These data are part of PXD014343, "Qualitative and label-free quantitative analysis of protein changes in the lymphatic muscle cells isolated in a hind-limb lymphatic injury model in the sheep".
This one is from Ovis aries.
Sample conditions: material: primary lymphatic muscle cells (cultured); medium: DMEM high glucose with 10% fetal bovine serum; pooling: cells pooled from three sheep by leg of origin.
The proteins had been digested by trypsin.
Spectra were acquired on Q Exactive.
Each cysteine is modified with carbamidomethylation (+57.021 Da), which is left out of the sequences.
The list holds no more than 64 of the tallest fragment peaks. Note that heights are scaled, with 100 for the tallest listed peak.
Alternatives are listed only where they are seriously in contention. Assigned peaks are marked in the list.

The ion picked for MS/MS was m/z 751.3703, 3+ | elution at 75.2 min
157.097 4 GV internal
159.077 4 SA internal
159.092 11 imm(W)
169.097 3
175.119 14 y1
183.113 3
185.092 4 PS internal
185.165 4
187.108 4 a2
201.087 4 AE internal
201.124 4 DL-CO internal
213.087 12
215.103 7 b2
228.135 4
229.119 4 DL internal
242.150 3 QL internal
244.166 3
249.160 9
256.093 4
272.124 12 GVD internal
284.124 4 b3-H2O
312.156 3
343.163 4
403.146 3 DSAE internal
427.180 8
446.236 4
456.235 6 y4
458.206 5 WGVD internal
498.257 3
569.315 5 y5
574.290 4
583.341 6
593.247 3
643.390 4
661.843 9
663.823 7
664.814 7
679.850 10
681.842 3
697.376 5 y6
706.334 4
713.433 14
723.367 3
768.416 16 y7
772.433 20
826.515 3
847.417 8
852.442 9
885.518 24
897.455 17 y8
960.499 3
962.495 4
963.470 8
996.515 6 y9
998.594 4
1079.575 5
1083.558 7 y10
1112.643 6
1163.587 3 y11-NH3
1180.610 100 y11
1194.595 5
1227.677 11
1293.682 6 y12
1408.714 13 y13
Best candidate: VDSAEWGVDLPSVEAQLGSHR
Chance of being right: 0.99
Next best: none
Modifications: none; Monoisotopic mass: 2251.0869 Da; Intensity explained: 52%; Neutral mass: 2251.089 Da; Order taken from the database: V1-D2, S3-V8, G18-H20